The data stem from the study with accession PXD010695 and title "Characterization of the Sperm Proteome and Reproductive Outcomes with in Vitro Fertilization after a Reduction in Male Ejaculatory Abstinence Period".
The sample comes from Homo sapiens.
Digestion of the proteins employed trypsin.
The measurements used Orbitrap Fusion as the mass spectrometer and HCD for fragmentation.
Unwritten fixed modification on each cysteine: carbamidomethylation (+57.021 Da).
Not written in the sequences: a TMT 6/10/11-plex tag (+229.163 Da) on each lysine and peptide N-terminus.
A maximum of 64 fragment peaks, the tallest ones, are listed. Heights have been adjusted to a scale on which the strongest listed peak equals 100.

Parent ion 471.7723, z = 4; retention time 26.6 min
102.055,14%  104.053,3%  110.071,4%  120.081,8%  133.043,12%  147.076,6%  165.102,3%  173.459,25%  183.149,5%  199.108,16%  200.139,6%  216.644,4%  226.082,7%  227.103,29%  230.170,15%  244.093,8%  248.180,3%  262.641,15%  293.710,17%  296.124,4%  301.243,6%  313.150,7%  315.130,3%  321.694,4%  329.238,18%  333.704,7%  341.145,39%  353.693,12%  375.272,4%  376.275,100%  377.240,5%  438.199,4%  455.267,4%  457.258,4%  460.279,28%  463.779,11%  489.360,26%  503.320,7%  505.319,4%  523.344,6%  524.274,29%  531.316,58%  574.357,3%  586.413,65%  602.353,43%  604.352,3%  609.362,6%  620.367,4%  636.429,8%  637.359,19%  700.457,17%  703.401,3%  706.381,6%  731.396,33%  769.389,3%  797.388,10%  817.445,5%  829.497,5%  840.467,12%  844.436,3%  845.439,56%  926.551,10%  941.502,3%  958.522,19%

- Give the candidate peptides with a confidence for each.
  VMAAENIPENPLK
Reliability: 99%

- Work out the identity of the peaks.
  376.275 is y1, 489.360 is y2, 586.413 is y3, 293.710 is y3++, 700.457 is y4, 829.497 is y5, 926.551 is y6, 463.779 is y6++, 329.238 is b1, 460.279 is b2, 531.316 is b3, 602.353 is b4, 731.396 is b5, 845.439 is b6, 958.522 is b7, 455.267 is y6-NH3++, 941.502 is b7-NH3, 301.243 is a1, 503.320 is a3, 574.357 is a4, 703.401 is a5, 817.445 is a6, 199.108 is int(PE-CO), 226.082 is int(EN-H2O), 227.103 is int(PE), 244.093 is int(EN), 315.130 is int(AEN), 341.145 is int(PEN), 438.199 is int(PENP), 102.055 is imm E, 104.053 is imm M, 230.170 is tag ion

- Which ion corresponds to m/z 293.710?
  The signal at m/z 293.710 is annotated y3++: the last 3 residues (PLK), charge 2+.

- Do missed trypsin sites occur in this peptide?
  Missed cleavages: none.

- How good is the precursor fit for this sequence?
  Taking 471.7721 as the calculated m/z, the error equals +0.5 ppm.